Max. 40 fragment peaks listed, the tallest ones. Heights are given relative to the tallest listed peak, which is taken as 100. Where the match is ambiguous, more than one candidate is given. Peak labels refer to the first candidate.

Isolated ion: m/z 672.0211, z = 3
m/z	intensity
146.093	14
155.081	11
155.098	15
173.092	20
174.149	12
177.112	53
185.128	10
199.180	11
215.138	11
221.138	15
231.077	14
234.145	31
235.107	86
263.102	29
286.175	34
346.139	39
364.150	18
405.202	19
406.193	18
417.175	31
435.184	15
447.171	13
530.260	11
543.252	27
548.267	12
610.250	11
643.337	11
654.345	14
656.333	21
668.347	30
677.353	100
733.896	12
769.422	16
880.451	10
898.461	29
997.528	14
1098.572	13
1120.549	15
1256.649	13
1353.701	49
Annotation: [(155.081, "int. PG"), (173.092, "int. TA"), (185.128, "int. AL"), (234.145, "y2"), (235.107, "a2"), (263.102, "b2"), (286.175, "int. TAL"), (346.139, "b3-H2O"), (364.150, "b3"), (406.193, "y4"), (417.175, "b4-H2O"), (435.184, "b4"), (530.260, "b5-H2O"), (543.252, "y5"), (548.267, "b5"), (643.337, "b6-H2O"), (656.333, "y6"), (668.347, "y13-H2O^2"), (677.353, "y13^2"), (733.896, "y14^2"), (769.422, "y7"), (880.451, "y8-H2O"), (898.461, "y8"), (997.528, "y9"), (1098.572, "y10"), (1256.649, "y12"), (1353.701, "y13")]
Matches:
- N(+0.98)FTALIPGTTVEILHGDSK, probability 98%
Modifications: deamidation on N1 | Molecular formula: C90H144N22O30 | Theoretical neutral mass: 2013.0419 Da | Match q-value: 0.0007 | Residues the ladder does not order: N1-F2, G8-T9, G16-D17, S18-K19

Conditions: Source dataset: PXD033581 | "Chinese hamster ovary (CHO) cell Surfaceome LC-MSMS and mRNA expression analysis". The sample was taken from Cricetulus griseus. The study characterises the cell surface proteome (surfaceome) of Chinese hamster ovary (CHO) production cells by cell surface capture of N-glycoproteins, combined with mRNA expression data, to find growth and survival signaling receptors and ligands. It is a descriptive inventory without experimental groups. Sample details: strain: CHO cells; material: cells; extract: cell surface capture N-glycopeptides (biotin hydrazide, streptavidin, PNGaseF release). enzyme=trypsin. The peptides were measured on Q Exactive HF-X.